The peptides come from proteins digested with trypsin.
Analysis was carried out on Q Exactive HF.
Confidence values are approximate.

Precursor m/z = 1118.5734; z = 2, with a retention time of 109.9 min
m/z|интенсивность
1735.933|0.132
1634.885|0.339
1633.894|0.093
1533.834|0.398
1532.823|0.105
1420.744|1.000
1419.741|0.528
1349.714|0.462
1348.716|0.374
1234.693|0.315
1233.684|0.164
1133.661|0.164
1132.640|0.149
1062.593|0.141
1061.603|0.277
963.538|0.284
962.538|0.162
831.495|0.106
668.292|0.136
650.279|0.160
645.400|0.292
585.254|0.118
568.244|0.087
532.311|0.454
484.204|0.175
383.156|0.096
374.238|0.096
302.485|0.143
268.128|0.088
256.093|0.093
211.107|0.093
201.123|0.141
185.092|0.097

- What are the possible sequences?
  EVGDTTTLADTAVMSVISAQVK - secure

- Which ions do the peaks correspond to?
  a2 (201.123), b2-H2O (211.107), b3-H2O (268.128), y3 (374.238), b4-H2O (383.156), b5-H2O (484.204), y5 (532.311), b6-H2O (585.254), y6 (645.400), y8 (831.495), y9 (962.538), y10 (1061.603), y11 (1132.640), y12 (1233.684), y13 (1348.716), y13+i (1349.714), y14 (1419.741), y15 (1532.823), y16 (1633.894)

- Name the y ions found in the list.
  y3, y5, y6, y8, y9, y10, y11, y12, y13, y14, y15 and y16.